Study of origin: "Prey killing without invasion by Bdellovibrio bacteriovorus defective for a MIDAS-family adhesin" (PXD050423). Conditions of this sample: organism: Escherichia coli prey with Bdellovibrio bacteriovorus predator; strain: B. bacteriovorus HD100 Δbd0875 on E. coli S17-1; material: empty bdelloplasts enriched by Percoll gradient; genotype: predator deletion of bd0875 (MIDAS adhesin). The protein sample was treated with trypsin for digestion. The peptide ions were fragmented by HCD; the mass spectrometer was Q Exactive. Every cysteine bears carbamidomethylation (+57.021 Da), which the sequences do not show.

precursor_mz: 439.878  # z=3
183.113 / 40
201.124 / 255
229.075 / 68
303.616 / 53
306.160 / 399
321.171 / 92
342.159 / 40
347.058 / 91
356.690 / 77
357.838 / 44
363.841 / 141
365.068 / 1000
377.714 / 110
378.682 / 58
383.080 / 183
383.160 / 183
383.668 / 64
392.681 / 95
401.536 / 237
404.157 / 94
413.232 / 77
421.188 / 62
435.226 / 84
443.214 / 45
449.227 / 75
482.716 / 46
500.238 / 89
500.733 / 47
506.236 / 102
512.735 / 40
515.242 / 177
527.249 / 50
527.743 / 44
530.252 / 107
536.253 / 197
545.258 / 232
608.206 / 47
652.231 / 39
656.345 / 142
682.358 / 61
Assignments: no assignments
Interpretation: no peptide assigned